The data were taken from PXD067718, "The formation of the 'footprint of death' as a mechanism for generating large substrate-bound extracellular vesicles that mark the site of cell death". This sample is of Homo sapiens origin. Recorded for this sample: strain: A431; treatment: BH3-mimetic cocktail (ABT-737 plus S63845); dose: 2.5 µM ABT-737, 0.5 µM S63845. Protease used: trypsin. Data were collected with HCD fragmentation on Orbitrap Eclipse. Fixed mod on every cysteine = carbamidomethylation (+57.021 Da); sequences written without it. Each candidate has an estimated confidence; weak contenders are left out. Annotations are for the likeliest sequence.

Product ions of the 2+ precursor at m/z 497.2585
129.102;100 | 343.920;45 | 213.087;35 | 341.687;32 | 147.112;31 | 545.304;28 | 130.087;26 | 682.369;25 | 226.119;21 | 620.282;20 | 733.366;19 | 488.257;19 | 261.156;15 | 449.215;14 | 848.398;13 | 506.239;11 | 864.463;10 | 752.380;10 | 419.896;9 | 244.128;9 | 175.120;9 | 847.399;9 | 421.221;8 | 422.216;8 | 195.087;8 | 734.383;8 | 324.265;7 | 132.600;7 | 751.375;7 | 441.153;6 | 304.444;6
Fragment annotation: y1 +K (147.112), y2 +N (261.156), y6 (545.304), y7 +H (682.369), y7++ (341.687), b2 +(+26)-EG (213.087), b4 +VH (449.215), b5 +G (506.239), b7 +GG (620.282), b8 +L (733.366), b9 +N (847.399), y1-H2O (129.102), y1-NH3 (130.087), y2-NH3 (244.128), a4 (421.221), precursor-H2O++ (488.257), HG internal (195.087)
Interpretation: (+26)-EGVHGGGLNK (prob. 90%)
Modifications: an acetaldehyde adduct on the N-terminus; Cleavages seen: 7 of 9; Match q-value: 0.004; Protein match: Profilin-2 (PFN2, P35080); Location: 117-126; Species: Homo sapiens; Measured neutral mass: 992.502 Da